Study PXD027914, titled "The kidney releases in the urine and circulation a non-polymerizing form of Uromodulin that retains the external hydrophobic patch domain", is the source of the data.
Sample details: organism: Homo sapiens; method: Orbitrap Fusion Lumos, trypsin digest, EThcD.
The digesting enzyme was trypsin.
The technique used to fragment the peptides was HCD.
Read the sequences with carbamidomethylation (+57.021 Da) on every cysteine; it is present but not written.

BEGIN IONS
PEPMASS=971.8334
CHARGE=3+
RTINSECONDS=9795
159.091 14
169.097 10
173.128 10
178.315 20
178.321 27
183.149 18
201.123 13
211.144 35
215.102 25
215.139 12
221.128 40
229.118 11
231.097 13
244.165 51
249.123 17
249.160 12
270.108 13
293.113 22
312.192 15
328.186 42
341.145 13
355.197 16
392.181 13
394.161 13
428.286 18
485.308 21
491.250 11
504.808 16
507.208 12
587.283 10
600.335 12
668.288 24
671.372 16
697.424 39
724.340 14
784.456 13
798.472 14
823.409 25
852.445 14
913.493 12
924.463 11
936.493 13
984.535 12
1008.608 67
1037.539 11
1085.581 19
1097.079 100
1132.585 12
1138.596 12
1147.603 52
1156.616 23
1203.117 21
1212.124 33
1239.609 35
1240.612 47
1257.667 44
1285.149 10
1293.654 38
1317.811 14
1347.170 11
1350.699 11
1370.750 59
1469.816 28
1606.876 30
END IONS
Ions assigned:
244.165 y(2) +PK
485.308 y(4) +LQ
600.335 y(5) +D
671.372 y(6) +A
784.456 y(7) +L
913.493 y(8) +E
984.535 y(9) +A
1085.581 y(10) +T
1156.616 y(11) +A
1257.667 y(12) +T
1370.750 y(13) +I
1469.816 y(14) +V
1606.876 y(15) +H
1097.079 y(20)^2+
1147.603 y(21)^2+ +T
1212.124 y(22)^2+ +E
1293.654 y(23)^2+ +Y
215.102 b(2) +VD
328.186 b(3) +I
491.250 b(4) +Y
355.197 y(3)-NH3
1203.117 y(22)-H2O^2+
1285.149 y(23)-NH3^2+
201.123 internal-DI-CO
215.139 internal-IT
229.118 internal-DI
231.097 internal-ET
293.113 internal-YE
392.181 internal-DIY
394.161 internal-YET
587.283 internal-PFDNL
724.340 internal-PFDNLH
Assignment: VDIYETPFDNLHVITATAELADLQPK
Probability correct: 99%
Chemical formula: C132H205N31O43
Precursor mass error: -0.8 ppm
Explained intensity: 56%
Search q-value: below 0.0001
Neutral mass: 2912.478 Da